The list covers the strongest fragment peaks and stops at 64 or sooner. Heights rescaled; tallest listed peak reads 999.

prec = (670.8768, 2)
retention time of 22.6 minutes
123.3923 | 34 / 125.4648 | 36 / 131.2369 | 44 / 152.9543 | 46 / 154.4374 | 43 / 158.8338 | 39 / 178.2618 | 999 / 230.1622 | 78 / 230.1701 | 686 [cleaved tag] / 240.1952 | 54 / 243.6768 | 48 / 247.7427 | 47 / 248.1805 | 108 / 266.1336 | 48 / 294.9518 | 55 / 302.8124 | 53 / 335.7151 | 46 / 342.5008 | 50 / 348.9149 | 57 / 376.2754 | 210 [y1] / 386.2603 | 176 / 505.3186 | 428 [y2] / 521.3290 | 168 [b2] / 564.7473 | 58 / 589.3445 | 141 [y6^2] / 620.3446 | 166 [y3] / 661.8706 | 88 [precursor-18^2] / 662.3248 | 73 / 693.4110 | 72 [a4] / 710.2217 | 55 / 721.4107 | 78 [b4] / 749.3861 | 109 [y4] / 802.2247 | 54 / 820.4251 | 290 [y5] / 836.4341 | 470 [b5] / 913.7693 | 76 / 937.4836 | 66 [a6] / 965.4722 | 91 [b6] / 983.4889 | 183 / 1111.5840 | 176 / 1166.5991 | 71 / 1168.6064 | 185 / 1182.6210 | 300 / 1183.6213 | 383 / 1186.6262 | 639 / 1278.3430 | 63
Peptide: YK[TMT6plex]AEDEK[TMT6plex]
Confidence: 99%
Monoisotopic mass: 1339.7389 Da
Bond coverage: 6 of 6
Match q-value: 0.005

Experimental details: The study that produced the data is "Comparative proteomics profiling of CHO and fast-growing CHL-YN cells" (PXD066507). Material from Cricetulus griseus was analysed. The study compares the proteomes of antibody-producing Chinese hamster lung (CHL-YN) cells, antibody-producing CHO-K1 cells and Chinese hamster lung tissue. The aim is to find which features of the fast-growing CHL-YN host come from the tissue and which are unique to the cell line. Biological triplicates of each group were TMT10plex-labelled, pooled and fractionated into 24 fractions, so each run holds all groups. Sample details: tmt channels: CHO-K1-IgG cells, CHL-YN-IgG cells, lung tissue (triplicates); fraction: 23. The sample was digested using trypsin. Run on Orbitrap Fusion Lumos, fragmented with HCD.